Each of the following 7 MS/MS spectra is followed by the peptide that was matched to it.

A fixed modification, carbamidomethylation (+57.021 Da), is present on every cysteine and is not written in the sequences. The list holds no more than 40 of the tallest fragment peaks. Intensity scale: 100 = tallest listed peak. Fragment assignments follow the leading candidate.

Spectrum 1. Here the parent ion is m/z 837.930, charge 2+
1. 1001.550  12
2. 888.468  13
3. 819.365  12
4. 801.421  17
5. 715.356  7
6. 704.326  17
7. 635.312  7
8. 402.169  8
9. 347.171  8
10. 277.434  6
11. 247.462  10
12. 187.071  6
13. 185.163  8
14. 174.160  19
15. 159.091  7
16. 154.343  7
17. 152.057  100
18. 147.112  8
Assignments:
147.112,y1 +K
801.421,y7
888.468,y8 +S
1001.550,y9 +I
187.071,b2 +GE
159.091,W immonium
Best candidate: GETSLWISPQGVICK, probability 90%
Elemental formula: C74H119N19O23S
Backbone bonds with an ion: 5 of 14
Protein match: Netrin unc-6 (unc-6, P34710)

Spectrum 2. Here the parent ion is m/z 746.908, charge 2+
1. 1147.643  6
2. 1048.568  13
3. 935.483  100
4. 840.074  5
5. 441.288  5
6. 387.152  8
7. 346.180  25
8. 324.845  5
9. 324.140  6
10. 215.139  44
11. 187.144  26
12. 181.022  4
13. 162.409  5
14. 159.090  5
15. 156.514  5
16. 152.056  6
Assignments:
935.483,y9
1048.568,y10 +L
1147.643,y11 +V
215.139,b2 +TL
346.180,b3 +M
187.144,a2
387.152,int PSSD
Best candidate: TLMVLPSSDFALAK, probability 90%
Elemental formula: C68H113N15O20S
Backbone bonds with an ion: 4 of 13
Protein match: Eukaryotic translation initiation factor 3 subunit K (eif-3.K, Q9XUP3)

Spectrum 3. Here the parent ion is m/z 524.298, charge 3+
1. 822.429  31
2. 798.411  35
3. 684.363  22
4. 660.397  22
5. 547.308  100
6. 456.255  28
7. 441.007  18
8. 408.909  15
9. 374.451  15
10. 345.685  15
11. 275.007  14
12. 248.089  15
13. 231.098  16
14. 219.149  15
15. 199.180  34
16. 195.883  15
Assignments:
547.308,y5
660.397,y6 +I
456.255,b4
684.363,b6 +LD
798.411,b7 +N
231.098,int TE
Best candidate: RIEGLDNLITEVAK, probability 90%
Elemental formula: C68H119N19O23
Backbone bonds with an ion: 5 of 13
Protein match: Protein F37C4.5 (F37C4.5, O44400)

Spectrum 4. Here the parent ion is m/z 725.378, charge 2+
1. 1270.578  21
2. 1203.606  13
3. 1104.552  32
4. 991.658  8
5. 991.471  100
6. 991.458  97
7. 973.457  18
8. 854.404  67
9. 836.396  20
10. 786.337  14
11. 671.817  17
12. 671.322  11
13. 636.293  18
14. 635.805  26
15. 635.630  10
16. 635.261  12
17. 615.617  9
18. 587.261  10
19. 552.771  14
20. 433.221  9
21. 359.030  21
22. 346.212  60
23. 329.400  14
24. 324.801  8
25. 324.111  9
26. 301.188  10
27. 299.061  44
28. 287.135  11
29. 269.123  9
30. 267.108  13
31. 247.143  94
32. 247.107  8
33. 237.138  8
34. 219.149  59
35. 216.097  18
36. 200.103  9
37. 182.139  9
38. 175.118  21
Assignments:
175.118,y1 +R
854.404,y7
991.458,y8 +H
1104.552,y9 +I
552.771,y9++
1203.606,y10 +V
247.143,b2 +FV
346.212,b3 +V
836.396,y7-H2O
973.457,y8-H2O
219.149,a2
200.103,int QA
267.108,int HE
Best candidate: FVVIHESYTQAR, probability 90%
Elemental formula: C66H100N18O19
Backbone bonds with an ion: 5 of 11
Protein match: AT-rich interactive domain-containing protein arid-1 (arid-1, A0A0K3AXH1)

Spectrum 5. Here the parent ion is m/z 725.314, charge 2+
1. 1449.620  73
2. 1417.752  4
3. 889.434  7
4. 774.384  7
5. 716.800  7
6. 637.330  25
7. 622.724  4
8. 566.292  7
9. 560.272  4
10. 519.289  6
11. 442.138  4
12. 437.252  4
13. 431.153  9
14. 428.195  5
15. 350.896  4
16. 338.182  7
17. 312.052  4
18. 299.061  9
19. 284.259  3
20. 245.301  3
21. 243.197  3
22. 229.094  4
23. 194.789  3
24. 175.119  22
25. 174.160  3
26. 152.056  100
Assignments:
175.119,y1 +R
338.182,y2 +Y
437.252,y3 +V
566.292,y4 +E
637.330,y5 +A
774.384,y6 +H
431.153,b4
716.800,parent-NH3++
1449.620,parent
Best candidate: (-17.03)-QFGDMNHAEVYR, probability 99%
Elemental formula: C63H88N18O20S
Backbone bonds with an ion: 7 of 11
Protein match: Intron-binding protein aquarius (emb-4, Q9U1Q7)

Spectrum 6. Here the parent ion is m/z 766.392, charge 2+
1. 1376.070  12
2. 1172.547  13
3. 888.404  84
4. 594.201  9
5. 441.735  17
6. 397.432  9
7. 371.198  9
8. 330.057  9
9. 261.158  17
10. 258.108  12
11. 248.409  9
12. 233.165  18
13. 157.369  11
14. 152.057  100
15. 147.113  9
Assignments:
147.113,y1 +K
888.404,y8
1172.547,y11 +GNL
261.158,b2 +LF
233.165,a2
Best candidate: LFVGNLPDNVDSNK, probability 90%
Elemental formula: C67H106N18O23
Backbone bonds with an ion: 4 of 13
Protein match: RNA-binding protein rnp-1 (rnp-1, Q10667)

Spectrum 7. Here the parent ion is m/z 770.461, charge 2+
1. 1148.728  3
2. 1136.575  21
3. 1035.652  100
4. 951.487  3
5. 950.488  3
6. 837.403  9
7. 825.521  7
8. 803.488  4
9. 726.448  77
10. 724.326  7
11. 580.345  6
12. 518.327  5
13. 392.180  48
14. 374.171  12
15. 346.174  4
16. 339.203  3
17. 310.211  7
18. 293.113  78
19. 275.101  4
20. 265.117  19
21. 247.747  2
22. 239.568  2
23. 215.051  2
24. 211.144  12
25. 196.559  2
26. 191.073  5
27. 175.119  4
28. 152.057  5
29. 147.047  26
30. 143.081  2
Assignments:
726.448,y6
825.521,y7 +V
1035.652,y9 +PL
518.327,y9++
1148.728,y10 +I
293.113,b2 +EY
392.180,b3 +V
275.101,b2-H2O
374.171,b3-H2O
265.117,a2
211.144,int IP
310.211,int VIP
339.203,int PQL
580.345,int PQLQI
Best candidate: EYVIPLVPQLQIK, probability 90%
Elemental formula: C74H122N16O19
Backbone bonds with an ion: 5 of 12

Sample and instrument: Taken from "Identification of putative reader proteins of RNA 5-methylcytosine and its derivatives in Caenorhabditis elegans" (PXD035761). Sampled organism(s): Caenorhabditis elegans. The proteins had been digested by trypsin. Analysis was carried out on Q Exactive. Processing: isotope clusters collapsed and converted to charge 1; other peaks left as measured.